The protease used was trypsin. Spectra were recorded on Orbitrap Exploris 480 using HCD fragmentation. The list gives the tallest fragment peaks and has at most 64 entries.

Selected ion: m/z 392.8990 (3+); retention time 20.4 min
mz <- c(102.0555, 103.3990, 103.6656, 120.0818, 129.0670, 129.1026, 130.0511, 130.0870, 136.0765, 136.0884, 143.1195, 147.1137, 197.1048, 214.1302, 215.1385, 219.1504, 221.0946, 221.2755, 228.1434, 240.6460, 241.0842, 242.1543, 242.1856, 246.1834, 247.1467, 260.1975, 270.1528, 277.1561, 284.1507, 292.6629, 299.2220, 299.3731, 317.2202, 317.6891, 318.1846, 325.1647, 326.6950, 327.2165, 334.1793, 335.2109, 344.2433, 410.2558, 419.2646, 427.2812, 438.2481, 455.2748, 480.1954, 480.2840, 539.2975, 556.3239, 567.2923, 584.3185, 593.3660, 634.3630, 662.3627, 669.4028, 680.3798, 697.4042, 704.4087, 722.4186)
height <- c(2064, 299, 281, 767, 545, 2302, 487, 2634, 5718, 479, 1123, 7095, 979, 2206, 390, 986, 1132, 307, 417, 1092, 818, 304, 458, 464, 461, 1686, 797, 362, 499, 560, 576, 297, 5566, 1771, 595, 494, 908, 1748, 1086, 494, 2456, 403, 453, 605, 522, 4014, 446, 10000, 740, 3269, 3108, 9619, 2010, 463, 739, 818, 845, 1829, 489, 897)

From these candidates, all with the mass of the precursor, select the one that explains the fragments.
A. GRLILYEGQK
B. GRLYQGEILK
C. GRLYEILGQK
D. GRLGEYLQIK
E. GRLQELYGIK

E

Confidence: 99%
Peak labels:
* 102.0555 = E immonium
* 129.1026 = y1-H2O
* 130.0870 = y1-NH3
* 136.0765 = Y immonium
* 147.1137 = y1
* 197.1048 = b2-NH3
* 214.1302 = b2
* 221.0946 = int(YG)
* 228.1434 = b4(2+)
* 240.6460 = y4(2+)
* 242.1856 = y2-H2O
* 260.1975 = y2
* 277.1561 = int(LY)
* 284.1507 = b5-NH3(2+)
* 292.6629 = b5(2+)
* 299.2220 = a3
* 317.2202 = y3
* 327.2165 = b3
* 334.1793 = int(LYG)
* 427.2812 = a4
* 438.2481 = b4-NH3
* 455.2748 = b4
* 480.2840 = y4
* 556.3239 = a5
* 567.2923 = b5-NH3
* 584.3185 = b5
* 593.3660 = y5
* 680.3798 = b6-NH3
* 697.4042 = b6
* 704.4087 = y6-H2O
* 722.4186 = y6